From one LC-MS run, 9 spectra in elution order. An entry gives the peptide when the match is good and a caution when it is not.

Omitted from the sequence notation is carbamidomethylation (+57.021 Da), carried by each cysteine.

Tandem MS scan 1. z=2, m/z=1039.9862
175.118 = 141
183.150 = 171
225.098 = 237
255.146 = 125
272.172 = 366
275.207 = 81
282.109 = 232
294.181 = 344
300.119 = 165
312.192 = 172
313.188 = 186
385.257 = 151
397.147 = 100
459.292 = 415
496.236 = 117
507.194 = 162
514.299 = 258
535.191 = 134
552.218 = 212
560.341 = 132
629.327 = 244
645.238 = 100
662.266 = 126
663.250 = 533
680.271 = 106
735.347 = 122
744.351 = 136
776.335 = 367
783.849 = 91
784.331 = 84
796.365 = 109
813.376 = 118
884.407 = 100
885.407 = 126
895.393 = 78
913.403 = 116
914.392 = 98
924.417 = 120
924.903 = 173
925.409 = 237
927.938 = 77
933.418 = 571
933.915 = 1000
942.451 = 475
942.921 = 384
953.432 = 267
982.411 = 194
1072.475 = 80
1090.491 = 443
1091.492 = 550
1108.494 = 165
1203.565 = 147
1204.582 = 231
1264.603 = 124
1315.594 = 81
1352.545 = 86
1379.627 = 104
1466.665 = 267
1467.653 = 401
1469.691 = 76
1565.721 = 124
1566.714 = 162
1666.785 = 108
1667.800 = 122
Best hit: DSPITVSDSSESNEATPSKK
Conf.: fairly confident
Modified residues: none
Taxon: Mus musculus
Ion assignments: 275.21 = y2, 459.29 = y4, 560.34 = y5, 1264.60 = y12, 1379.63 = y13, 1466.67 = y14, 1565.72 = y15, 1666.79 = y16, 300.12 = b3, 282.11 = b3-H2O, 496.24 = b5-H2O, 884.41 = b9-H2O, 1566.71 = y15 13C, 1667.80 = y16 13C

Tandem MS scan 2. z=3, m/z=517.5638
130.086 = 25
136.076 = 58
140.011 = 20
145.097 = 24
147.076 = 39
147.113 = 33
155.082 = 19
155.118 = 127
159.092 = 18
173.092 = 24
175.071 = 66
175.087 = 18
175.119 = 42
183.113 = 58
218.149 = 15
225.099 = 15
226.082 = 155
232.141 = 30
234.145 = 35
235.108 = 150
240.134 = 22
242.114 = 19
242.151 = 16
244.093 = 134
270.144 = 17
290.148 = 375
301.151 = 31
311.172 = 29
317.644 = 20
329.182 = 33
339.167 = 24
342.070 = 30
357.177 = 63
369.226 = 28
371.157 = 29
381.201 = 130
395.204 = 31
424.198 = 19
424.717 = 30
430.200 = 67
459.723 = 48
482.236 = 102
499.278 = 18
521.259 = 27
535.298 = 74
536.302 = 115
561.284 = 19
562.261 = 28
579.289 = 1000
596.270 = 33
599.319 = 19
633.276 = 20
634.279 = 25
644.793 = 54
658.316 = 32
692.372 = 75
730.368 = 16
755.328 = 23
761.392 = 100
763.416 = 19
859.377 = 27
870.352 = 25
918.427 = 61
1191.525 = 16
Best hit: DFPGSEPYHSAESK
Conf.: fairly confident
Modified residues: none
Taxon: Mus musculus
Ion assignments: 147.11 = y1, 234.15 = y2, 521.26 = y5, 658.32 = y6, 918.43 = y8, 459.72 = y8++, 1191.53 = y11, 596.27 = y11++, 644.79 = y12++, 430.20 = y12+++, 130.09 = y1-NH3, 173.09 = y3-H2O++, 235.11 = a2, 136.08 = imm. Y

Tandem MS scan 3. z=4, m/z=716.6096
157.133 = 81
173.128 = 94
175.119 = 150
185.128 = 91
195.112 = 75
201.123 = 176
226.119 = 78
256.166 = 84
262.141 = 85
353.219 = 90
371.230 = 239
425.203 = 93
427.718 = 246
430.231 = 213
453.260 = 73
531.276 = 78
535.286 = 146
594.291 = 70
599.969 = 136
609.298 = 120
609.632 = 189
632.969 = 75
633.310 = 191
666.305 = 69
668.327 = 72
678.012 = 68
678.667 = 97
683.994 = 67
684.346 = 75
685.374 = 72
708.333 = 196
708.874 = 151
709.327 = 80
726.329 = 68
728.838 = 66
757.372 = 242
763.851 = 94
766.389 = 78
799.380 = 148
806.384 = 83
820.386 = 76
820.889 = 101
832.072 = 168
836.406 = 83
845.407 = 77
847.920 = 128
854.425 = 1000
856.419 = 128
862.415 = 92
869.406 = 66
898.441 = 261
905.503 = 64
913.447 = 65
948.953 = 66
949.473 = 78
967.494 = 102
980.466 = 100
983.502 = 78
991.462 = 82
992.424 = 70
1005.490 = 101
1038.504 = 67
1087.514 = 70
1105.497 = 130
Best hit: KLEPPPKDPEQEDQGHALPPETPADK
Conf.: fairly confident
Modified residues: none
Taxon: Mus musculus
Ion assignments: 262.14 = y2, 430.23 = y4, 531.28 = y5, 757.37 = y7, 854.43 = y8, 427.72 = y8++, 967.49 = y9, 799.38 = y22+++, 371.23 = b3, 905.50 = b8, 453.26 = b8++, 913.45 = b16++, 609.30 = b16+++, 948.95 = b17++, 632.97 = b17+++, 1005.49 = b18++, 836.41 = y8-H2O, 353.22 = b3-H2O, 425.20 = internal-PPET, 535.29 = internal-PPPKD, 609.63 = b16+++ 13C

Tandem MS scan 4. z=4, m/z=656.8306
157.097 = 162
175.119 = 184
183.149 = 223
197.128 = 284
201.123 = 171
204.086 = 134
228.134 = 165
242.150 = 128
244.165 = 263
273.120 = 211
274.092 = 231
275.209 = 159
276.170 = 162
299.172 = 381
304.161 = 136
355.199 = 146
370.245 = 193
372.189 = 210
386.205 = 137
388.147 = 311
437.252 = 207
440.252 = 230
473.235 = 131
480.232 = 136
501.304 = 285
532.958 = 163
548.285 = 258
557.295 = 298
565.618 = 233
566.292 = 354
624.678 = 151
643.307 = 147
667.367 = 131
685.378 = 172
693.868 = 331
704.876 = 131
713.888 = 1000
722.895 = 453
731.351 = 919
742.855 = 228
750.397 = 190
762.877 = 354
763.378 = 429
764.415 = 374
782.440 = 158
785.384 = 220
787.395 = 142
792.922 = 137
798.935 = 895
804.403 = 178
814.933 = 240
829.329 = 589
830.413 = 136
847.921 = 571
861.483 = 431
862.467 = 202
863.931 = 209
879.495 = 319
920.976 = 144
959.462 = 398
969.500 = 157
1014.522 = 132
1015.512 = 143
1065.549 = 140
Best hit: AAVGVTGNDITTPPNKEPPPS[+79.9663]PEKK
Conf.: leaning
Other candidates: AAVGVTGNDITT[+79.9663]PPNKEPPPSPEKK, doubtful
Taxon: Mus musculus
Ion assignments for the leading candidate: 275.21 = y2, 501.30 = y4, 959.46 = y8, 480.23 = y8++, 762.88 = y13++, 863.93 = y15++, 242.15 = b3, 299.17 = b4, 785.38 = b9, 861.48 = y8-H3PO4, 713.89 = y13-H3PO4++, 804.40 = y14-H2O++, 814.93 = y15-H3PO4++, 1014.52 = y19-H3PO4++, 228.13 = internal-AVG, 273.12 = internal-TGN, 355.20 = internal-KEP, 372.19 = internal-NKE, 388.15 = internal-TGND, 437.25 = internal-PPNK, 566.29 = internal-PPNKE, 763.38 = y13++ 13C

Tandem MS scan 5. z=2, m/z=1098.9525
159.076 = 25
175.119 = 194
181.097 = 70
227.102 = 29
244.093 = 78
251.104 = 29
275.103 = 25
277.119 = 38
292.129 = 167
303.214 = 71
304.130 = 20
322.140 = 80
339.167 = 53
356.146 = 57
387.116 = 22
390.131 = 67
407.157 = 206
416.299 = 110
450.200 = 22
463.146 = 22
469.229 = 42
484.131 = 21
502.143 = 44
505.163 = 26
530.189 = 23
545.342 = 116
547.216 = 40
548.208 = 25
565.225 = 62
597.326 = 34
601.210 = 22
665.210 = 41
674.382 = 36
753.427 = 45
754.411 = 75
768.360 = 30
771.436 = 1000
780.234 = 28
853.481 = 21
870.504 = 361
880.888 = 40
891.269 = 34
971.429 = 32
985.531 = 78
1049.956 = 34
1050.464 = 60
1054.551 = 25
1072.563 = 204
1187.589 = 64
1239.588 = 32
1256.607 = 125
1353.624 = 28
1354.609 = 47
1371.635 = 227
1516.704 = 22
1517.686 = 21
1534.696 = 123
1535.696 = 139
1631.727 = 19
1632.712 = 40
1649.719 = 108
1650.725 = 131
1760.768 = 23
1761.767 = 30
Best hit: SAYQDYDS[+79.9663]DSDVPEELKR
Conf.: confident
Modified residues: phosphorylation on S8
Taxon: Mus musculus
Ion assignments: 175.12 = y1, 303.21 = y2, 416.30 = y3, 545.34 = y4, 674.38 = y5, 771.44 = y6, 870.50 = y7, 985.53 = y8, 1072.56 = y9, 1187.59 = y10, 159.08 = b2, 322.14 = b3, 450.20 = b4, 565.23 = b5, 753.43 = y6-H2O, 754.41 = y6-NH3, 853.48 = y7-NH3, 1054.55 = y9-H2O, 1256.61 = y11-H3PO4, 1371.64 = y12-H3PO4, 1534.70 = y13-H3PO4, 1649.72 = y14-H3PO4, 304.13 = b3-H2O, 547.22 = b5-H2O, 1049.96 = parent-H3PO4++, 227.10 = internal-PE, 244.09 = internal-QD, 292.13 = internal-YQ, 356.15 = internal-PEE, 407.16 = internal-YQD, 469.23 = internal-PEEL, 597.33 = internal-PEELK, 1050.46 = parent-H3PO4++ 13C, 1535.70 = y13-H3PO4 13C, 1650.73 = y14-H3PO4 13C

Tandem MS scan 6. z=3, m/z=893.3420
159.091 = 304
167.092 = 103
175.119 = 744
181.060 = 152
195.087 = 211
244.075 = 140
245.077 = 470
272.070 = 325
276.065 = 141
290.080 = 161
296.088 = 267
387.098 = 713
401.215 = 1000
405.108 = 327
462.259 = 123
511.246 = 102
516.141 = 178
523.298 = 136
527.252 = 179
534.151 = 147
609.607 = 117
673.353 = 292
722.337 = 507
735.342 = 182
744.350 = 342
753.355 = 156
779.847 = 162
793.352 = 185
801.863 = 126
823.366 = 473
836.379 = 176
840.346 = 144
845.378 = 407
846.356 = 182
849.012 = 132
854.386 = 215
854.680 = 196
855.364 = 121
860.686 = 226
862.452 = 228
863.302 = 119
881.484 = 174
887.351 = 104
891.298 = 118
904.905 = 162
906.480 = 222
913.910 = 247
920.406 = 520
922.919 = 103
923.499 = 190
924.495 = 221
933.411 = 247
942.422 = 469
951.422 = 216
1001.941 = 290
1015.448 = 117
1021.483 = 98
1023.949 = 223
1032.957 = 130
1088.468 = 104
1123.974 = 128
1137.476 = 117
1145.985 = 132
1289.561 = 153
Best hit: ECDEYGHSDSCWMPVRTS[+79.9663]PER
Conf.: fairly confident
Other candidates: ECDEYGHSDSCWMPVRT[+79.9663]SPER, doubtful
Modified residues: phosphorylation on S18
Taxon: Mus musculus
Ion assignments for the leading candidate: 175.12 = y1, 401.22 = y3, 1021.48 = y8, 511.25 = y8++, 290.08 = b2, 405.11 = b3, 534.15 = b4, 891.30 = b7, 923.50 = y8-H3PO4, 462.26 = y8-H3PO4++, 744.35 = y12-H3PO4++, 801.86 = y13-H3PO4++, 845.38 = y14-H3PO4++, 913.91 = y15-H3PO4++, 942.42 = y16-H3PO4++, 1023.95 = y17-H3PO4++, 1088.47 = y18-H3PO4++, 1145.99 = y19-H3PO4++, 272.07 = b2-H2O, 387.10 = b3-H2O, 516.14 = b4-H2O, 863.30 = a7, 860.69 = parent-H3PO4+++, 887.35 = parent-H2O+++, 167.09 = internal-GH-CO, 195.09 = internal-GH, 245.08 = internal-DE, 276.07 = internal-CD, 159.09 = imm. W, 924.50 = y8-H3PO4 13C

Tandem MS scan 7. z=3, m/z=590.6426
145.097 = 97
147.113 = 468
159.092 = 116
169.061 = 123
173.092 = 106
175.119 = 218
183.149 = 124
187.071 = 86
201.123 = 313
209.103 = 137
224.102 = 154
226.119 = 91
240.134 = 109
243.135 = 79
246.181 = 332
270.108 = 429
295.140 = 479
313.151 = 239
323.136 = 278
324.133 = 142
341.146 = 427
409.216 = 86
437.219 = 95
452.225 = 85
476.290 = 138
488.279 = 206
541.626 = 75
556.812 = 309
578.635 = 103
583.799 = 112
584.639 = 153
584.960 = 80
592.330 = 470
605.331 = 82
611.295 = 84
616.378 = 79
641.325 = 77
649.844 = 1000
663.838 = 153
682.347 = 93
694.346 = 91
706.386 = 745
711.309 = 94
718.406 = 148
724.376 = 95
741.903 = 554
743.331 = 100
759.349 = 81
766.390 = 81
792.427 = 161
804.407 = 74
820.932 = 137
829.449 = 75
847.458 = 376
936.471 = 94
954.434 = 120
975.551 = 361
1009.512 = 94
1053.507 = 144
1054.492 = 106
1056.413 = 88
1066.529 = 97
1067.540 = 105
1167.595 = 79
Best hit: EGTALDAHKELEMVVK
Conf.: confident
Modified residues: none
Taxon: Mus musculus
Ion assignments: 147.11 = y1, 246.18 = y2, 476.29 = y4, 605.33 = y5, 718.41 = y6, 847.46 = y7, 975.55 = y8, 488.28 = y8++, 556.81 = y9++, 592.33 = y10++, 649.84 = y11++, 706.39 = y12++, 741.90 = y13++, 792.43 = y14++, 820.93 = y15++, 187.07 = b2, 829.45 = y7-H2O, 641.33 = y11-NH3++, 169.06 = b2-H2O, 270.11 = b3-H2O, 341.15 = b4-H2O, 584.64 = parent-H2O+++, 584.96 = parent-NH3+++, 145.10 = internal-TA-CO, 173.09 = internal-TA, 209.10 = internal-AH, 243.14 = internal-EL, 452.23 = internal-DAHK

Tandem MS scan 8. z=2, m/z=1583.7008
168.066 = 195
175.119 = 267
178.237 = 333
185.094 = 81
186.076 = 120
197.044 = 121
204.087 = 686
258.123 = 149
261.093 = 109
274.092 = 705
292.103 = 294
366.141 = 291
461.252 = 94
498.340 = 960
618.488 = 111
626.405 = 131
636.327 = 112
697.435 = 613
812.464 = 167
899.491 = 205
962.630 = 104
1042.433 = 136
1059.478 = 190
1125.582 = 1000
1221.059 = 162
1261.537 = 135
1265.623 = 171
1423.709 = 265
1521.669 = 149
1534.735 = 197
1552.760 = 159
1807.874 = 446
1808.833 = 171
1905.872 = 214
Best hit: WALSTEDANASDPSAEGTAS[+79.9663]PESDAQPLIR
Conf.: fairly confident
Modified residues: phosphorylation on S20
Taxon: Mus musculus
Ion assignments: 175.12 = y1, 498.34 = y4, 626.41 = y5, 697.44 = y6, 812.46 = y7, 899.49 = y8, 1125.58 = y10, 1521.67 = y14, 1808.83 = y17, 1905.87 = y18, 258.12 = b2, 1059.48 = b10, 1261.54 = b12, 1423.71 = y14-H3PO4, 1552.76 = y15-H3PO4, 1807.87 = y18-H3PO4, 1042.43 = b10-NH3, 1534.74 = parent-H3PO4++, 185.09 = internal-PS

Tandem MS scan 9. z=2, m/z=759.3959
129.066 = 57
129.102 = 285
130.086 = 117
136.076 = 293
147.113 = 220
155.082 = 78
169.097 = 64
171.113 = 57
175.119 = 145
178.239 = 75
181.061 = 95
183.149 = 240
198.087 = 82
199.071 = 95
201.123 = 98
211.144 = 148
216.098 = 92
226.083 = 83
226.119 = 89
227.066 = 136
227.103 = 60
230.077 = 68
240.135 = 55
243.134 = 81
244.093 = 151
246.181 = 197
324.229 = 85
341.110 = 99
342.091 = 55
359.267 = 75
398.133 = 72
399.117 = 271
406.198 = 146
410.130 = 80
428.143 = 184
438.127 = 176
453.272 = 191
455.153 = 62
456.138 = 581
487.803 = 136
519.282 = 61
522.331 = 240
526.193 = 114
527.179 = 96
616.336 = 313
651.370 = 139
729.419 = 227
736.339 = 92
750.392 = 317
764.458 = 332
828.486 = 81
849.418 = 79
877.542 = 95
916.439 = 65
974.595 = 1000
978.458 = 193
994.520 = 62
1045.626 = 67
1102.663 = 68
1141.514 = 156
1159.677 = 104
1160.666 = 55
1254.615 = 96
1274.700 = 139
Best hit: QDDGGAPILEYIVK
Conf.: confident
Modified residues: none
Taxon: Mus musculus
Ion assignments: 147.11 = y1, 246.18 = y2, 359.27 = y3, 522.33 = y4, 651.37 = y5, 764.46 = y6, 877.54 = y7, 974.60 = y8, 487.80 = y8++, 1045.63 = y9, 1102.66 = y10, 1159.68 = y11, 1274.70 = y12, 244.09 = b2, 129.10 = y1-H2O, 130.09 = y1-NH3, 226.08 = b2-H2O, 227.07 = b2-NH3, 341.11 = b3-H2O, 342.09 = b3-NH3, 398.13 = b4-H2O, 399.12 = b4-NH3, 455.15 = b5-H2O, 456.14 = b5-NH3, 526.19 = b6-H2O, 527.18 = b6-NH3, 849.42 = b9-H2O, 978.46 = b10-H2O, 1141.51 = b11-H2O, 1254.62 = b12-H2O, 216.10 = a2, 750.39 = parent-H2O++, 129.07 = internal-GA, 169.10 = internal-AP, 183.15 = internal-PI-CO, 211.14 = internal-PI, 226.12 = internal-GAP, 230.08 = internal-DGG, 243.13 = internal-LE, 324.23 = internal-PIL, 406.20 = internal-LEY, 453.27 = internal-PILE, 519.28 = internal-ILEY, 616.34 = internal-PILEY, 729.42 = internal-PILEYI, 136.08 = imm. Y

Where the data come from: Organism: Mus musculus. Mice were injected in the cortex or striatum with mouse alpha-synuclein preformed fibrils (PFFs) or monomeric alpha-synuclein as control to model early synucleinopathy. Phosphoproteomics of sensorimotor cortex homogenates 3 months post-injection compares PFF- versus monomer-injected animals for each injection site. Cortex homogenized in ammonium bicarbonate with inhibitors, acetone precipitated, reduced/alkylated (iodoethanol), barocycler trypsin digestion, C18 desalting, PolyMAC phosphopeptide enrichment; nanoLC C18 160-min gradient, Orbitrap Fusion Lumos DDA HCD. The enzyme used for digestion was trypsin. For these measurements the instrument was Orbitrap Fusion Lumos and fragmentation was done by HCD.